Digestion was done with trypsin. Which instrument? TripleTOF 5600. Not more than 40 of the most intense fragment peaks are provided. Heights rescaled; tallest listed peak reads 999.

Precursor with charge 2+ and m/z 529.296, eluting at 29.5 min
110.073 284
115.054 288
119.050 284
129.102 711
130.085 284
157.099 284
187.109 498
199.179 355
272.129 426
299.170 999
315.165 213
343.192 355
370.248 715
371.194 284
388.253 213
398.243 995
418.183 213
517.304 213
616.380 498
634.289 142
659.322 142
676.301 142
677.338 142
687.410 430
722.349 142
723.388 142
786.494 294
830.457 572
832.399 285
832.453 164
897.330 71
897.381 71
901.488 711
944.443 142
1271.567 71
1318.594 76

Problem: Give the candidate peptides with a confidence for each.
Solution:
1. GVDVAVEALGK [very high, 99%]

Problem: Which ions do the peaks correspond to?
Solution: 129.102 is a2, 130.085 is y1-NH3, 157.099 is b2, 187.109 is y2-NH3, 272.129 is b3, 370.248 is y4-H2O, 371.194 is b4, 388.253 is y4, 517.304 is y5, 616.380 is y6, 687.410 is y7, 723.388 is b8-H2O, 786.494 is y8, 901.488 is y9

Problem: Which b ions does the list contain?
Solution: b2, b3 and b4.